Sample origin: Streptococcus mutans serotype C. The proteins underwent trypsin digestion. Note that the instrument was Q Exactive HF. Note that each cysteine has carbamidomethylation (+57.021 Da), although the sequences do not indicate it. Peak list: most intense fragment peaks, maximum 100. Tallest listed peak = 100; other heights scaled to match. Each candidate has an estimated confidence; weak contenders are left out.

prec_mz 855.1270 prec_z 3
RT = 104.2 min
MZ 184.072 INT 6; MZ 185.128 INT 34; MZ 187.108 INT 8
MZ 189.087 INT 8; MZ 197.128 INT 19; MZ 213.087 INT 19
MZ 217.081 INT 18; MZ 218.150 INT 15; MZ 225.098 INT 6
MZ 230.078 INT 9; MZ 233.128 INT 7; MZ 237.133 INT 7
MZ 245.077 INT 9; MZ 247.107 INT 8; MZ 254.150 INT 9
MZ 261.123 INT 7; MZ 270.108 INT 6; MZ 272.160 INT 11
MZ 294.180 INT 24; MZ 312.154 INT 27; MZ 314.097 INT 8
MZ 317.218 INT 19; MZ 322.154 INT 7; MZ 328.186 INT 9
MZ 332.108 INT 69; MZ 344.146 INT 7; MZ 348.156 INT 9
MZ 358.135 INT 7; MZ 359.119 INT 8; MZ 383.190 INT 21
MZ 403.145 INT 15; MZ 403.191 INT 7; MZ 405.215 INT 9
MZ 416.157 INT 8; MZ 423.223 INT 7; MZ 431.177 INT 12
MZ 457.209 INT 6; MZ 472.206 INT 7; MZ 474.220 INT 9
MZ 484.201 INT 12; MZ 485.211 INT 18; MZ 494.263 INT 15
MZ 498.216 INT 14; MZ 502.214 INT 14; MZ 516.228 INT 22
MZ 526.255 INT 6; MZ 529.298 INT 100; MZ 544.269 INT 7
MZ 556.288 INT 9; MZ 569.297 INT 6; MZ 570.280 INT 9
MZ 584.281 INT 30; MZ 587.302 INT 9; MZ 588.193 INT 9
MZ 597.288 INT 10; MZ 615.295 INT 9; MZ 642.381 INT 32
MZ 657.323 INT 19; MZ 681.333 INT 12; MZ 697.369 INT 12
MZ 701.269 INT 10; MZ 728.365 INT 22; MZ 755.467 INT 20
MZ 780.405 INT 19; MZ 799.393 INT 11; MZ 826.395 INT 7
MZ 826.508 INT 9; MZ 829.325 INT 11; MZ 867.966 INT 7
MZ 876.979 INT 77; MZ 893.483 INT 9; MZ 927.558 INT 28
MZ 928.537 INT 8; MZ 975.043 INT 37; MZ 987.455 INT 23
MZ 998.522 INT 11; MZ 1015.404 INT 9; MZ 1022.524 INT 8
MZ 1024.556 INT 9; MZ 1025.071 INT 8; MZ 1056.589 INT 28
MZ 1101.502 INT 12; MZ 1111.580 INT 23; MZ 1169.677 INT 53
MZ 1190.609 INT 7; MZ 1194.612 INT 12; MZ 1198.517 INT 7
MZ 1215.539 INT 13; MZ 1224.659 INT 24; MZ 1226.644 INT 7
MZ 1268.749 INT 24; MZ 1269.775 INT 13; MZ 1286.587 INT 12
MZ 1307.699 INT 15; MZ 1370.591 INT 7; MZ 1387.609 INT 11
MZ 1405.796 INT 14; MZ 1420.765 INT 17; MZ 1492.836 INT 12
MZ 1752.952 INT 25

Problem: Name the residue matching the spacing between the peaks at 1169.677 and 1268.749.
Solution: The gap comes to 99.072. The residue that fits is valine (V), residue mass 99.068.

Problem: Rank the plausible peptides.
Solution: LASEDVPVPYSHVLETAILPDVAK (very strong)

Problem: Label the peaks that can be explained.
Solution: 185.128 b2 | 189.087 int(SE-CO) | 197.128 int(VP) | 213.087 int(PD) | 217.081 int(SE) | 218.150 y2 | 225.098 int(SH) | 233.128 int(PY-CO) | 237.133 int(HV) | 245.077 int(ED) | 254.150 b3-H2O | 261.123 int(PY) | 272.160 b3 | 312.154 int(DVP) | 314.097 int(SED-H2O) | 317.218 y3 | 332.108 int(SED) | 344.146 int(EDV) | 348.156 int(PYS) | 383.190 b4-H2O | 403.145 int(ASED) | 431.177 int(SEDV) | 485.211 int(PYSH) | 498.216 b5-H2O | 516.228 b5 | 529.298 y5 | 584.281 int(PYSHV) | 587.302 a6 | 597.288 b6-H2O | 615.295 b6 | 642.381 y6 | 681.333 int(PVPYSH) | 697.369 int(PYSHVL) | 755.467 y7 | 826.508 y8 | 867.966 y16-H2O++ | 876.979 y16++ | 927.558 y9 | 975.043 y18++ | 1056.589 y10 | 1169.677 y11 | 1268.749 y12 | 1405.796 y13 | 1492.836 y14 | 1752.952 y16
Looks chimeric with: NDQDDLQWYTANNMGAAYAEFK [z=3] - 230.078 b2 | 294.180 y2 | 358.135 b3 | 423.223 y3 | 494.263 y4 | 588.193 b5 | 657.323 y5 | 701.269 b6 | 728.365 y6 | 799.393 y7 | 987.455 y9 | 1101.502 y10 | 1215.539 y11 | 1286.587 y12